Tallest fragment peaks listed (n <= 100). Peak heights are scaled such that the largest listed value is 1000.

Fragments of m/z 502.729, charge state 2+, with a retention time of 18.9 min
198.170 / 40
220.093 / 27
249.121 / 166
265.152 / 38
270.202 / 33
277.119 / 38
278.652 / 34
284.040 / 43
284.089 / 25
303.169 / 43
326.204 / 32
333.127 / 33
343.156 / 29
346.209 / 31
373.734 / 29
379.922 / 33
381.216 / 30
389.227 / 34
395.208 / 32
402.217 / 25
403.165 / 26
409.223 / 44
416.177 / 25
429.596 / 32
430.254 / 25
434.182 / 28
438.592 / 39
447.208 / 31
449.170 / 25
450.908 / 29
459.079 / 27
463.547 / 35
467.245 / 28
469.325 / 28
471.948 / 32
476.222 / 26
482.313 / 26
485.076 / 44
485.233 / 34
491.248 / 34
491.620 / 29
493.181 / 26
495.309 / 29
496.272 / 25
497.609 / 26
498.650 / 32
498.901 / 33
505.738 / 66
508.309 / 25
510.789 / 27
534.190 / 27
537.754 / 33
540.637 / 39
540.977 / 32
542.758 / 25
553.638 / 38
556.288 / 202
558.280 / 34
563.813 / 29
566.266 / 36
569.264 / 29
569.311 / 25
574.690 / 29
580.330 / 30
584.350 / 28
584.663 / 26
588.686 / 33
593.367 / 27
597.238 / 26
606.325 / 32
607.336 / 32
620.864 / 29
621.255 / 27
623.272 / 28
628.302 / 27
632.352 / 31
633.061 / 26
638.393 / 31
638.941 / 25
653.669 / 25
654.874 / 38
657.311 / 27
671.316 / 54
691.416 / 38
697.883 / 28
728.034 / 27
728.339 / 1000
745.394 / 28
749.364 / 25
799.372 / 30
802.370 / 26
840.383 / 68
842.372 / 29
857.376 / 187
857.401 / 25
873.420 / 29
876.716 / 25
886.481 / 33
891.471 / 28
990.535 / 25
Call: FEGDFYRA (confidence 99%)
Formula: C47H61N11O14
Calculated mass: 1003.4399 Da
Backbone bonds with an ion: 5 of 7
Protein's organism: Mus musculus
Ion assignments: 249.121 a2, 277.119 b2, 278.652 y4^2+, 409.223 y3, 449.170 b4, 467.245 internal-FYR, 556.288 y4, 671.316 y5, 728.339 y6, 857.376 y7

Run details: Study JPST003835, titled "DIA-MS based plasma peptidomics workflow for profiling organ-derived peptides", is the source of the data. Biological source: Mus musculus. The sample: material: muscle; extract: endogenous peptide extract. Protease treatment was omitted before the peptides were measured. Recorded on timsTOF HT.